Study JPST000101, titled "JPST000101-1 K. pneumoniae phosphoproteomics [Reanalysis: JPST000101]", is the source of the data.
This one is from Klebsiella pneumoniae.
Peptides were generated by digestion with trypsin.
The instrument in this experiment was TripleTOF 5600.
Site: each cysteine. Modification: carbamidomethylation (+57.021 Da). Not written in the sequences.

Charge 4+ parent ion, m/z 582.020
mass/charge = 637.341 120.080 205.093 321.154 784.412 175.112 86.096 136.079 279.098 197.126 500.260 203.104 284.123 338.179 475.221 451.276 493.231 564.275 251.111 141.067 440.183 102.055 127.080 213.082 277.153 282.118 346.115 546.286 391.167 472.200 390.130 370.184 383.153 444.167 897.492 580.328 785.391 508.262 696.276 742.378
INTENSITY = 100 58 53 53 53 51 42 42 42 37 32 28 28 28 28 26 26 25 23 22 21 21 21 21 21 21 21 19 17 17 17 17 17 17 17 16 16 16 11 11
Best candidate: YDLTEDASTETAMLFGELYR (confidence 90%)
Modifications: none | Elemental formula: C102H153N23O37S | Calculated monoisotopic mass: 2324.0518 Da | Matched intensity: 47% | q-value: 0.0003 | Neutral mass: 2324.051 Da
Interpreted peaks:
* 86.096 = immonium L/I
* 102.055 = immonium E
* 120.080 = immonium F
* 136.079 = immonium Y
* 279.098 = b2
* 321.154 = y2-NH3
* 338.179 = y2
* 451.276 = y3
* 475.221 = b4-H2O
* 493.231 = b4
* 637.341 = y5
* 784.412 = y6
* 897.492 = y7